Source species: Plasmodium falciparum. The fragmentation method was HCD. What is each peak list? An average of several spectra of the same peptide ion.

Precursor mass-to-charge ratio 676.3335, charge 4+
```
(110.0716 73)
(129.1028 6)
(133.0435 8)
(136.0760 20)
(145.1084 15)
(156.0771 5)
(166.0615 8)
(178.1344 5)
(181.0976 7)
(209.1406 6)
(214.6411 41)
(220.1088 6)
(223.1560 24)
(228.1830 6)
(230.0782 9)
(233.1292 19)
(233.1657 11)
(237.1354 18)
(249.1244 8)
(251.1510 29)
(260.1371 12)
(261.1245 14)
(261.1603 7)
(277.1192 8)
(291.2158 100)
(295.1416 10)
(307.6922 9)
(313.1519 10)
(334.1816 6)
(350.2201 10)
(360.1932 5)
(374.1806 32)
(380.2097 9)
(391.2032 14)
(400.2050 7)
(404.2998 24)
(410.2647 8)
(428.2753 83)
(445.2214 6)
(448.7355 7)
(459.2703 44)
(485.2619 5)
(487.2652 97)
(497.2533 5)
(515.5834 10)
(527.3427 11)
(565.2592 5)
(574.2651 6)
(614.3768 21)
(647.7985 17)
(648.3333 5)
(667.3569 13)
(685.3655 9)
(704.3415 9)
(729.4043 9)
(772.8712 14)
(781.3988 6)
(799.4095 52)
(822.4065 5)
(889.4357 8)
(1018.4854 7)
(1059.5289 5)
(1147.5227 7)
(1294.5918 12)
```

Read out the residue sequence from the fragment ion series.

Precursor neutral mass is 2701.305 Da (m/z 676.3335, charge state 4+).

y series | from C-terminus | start H2O + H+ (19.018):
y1 291.2158: +272.1980 = K(+144.10)
y2 428.2753: +137.0595 = H
y3 527.3427: +99.0674 = V
y4 614.3768: +87.0341 = S
y5 729.4043: +115.0275 = D
y 889.4357: +160.0314 = a gap (could be C + G, in either order)
y 1018.4854: +129.0497 = E
y 1147.5227: +129.0373 = E
y 1294.5918: +147.0691 = F
Step from the final y ion to the whole peptide (MH+): 1407.72 = a gap that this step does not resolve

Stepping through the b ions from the N-terminus, beginning from a proton (1.007):
b1 260.1371: +259.1298 = D with the terminal +144.10
b2 374.1806: +114.0435 = N
b3 487.2652: +113.0846 = L/I
b5 685.3655: +198.1003 = a gap (could be P + T, in either order)
b6 799.4095: +114.0440 = N
b8 1059.5289: +260.1194 = a gap (could be L/I + M(+15.99), or P + Y, in either order)

Given the precursor mass, the b ion at 1059.5289 and the y ion at 1294.5918 break bonds that are 349.20 apart: a gap that this step does not resolve

Combined: (+144.10)-DNL[198.1003 Da]N[260.1194 Da][349.20 Da]FEE[160.0314 Da]DSVHK(+144.10). These steps give only the mass of each gap. L stands for leucine or isoleucine, which have the same mass.

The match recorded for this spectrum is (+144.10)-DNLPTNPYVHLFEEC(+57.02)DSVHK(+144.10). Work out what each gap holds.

Gap 198.1003 -> PT (198.100)
Gap 260.1194 -> PY (260.116)
Gap 349.20 -> VHL (349.211)
Gap 160.0314 -> C(+57.02) (160.031)
Peptide mass: 2701.305 Da (calculated).

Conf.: 99%
Fragment assignments:
- 110.0716: H immonium
- 133.0435: C(cam) immonium
- 136.0760: Y immonium
- 145.1084: tag ion
- 209.1406: int VH-CO
- 214.6411: y2++
- 223.1560: int HL-CO
- 233.1292: int PY-CO
- 233.1657: int LF-CO
- 237.1354: int VH
- 249.1244: int FE-CO
- 251.1510: int HL
- 260.1371: b1
- 261.1245: int PY
- 261.1603: int LF
- 277.1192: int FE
- 291.2158: y1
- 295.1416: int PTN-H2O
- 307.6922: y4++
- 313.1519: int PTN
- 350.2201: int VHL
- 360.1932: int PYV
- 374.1806: b2
- 400.2050: int YVH
- 410.2647: y2-H2O
- 428.2753: y2
- 445.2214: y6++
- 459.2703: a3
- 487.2652: b3
- 497.2533: int PYVH
- 515.5834: y11+++
- 527.3427: y3
- 565.2592: y8-H2O++
- 574.2651: y8++
- 614.3768: y4
- 647.7985: y9++
- 648.3333: b10++
- 667.3569: b5-H2O
- 685.3655: b5
- 704.3415: y10++
- 729.4043: y5
- 772.8712: y11++
- 781.3988: b6-H2O
- 799.4095: b6
- 822.4065: y12++
- 889.4357: y6
- 1018.4854: y7
- 1059.5289: b8
- 1147.5227: y8
- 1294.5918: y9